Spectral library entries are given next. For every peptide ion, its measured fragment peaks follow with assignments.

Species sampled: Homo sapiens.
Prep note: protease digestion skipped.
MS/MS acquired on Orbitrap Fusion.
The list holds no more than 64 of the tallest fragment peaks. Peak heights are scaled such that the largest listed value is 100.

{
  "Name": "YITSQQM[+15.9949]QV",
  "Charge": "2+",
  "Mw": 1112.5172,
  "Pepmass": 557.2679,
  "mz": [84.044,84.081,86.097,101.071,118.087,129.103,136.077,146.518,146.541,146.556,146.564,146.571,146.579,146.587,146.594,146.602,146.620,146.628,146.636,146.643,146.651,146.659,146.666,146.674,146.681,199.182,228.136,229.120,246.147,249.162,259.076,276.103,277.157,378.206,387.135,393.184,404.162,434.698,443.213,447.228,504.215,521.246,548.266,548.759,575.286,589.797,592.242,593.299,636.784,649.302,720.304,721.359,730.351,736.337,780.335,820.354,837.384,868.394,996.455,997.443,1067.531,1113.535,1113.637,1222.582],
  "intensity": [12,6,35,15,12,7,67,6,5,5,6,8,11,12,18,34,46,34,14,9,7,7,6,6,5,6,11,9,13,68,6,7,29,14,7,13,8,6,8,6,7,14,14,30,6,15,7,14,10,6,6,19,5,11,6,11,27,26,62,7,11,100,49,20],
  "annotation": ["imm(Q-NH3)","","imm(L/I)","imm(Q)","y(1)","","imm(Y)","","","","","","","","","","","","","","","","","","","","y(2)-H2O","y(2)-NH3","y(2)","a(2)","","int(QM[+15.9949])","b(2)","b(3)","","y(3)","int(QQM[+15.9949])","","","b(4)-H2O","y(4)-NH3","y(4)","precursor-H2O²⁺","precursor-NH3²⁺","b(5)-H2O","","","b(5)","","y(5)","","b(6)","","y(6)","","y(7)-NH3","y(7)","b(7)","b(8)","","","precursor","",""]
}
Match confidence: 0.99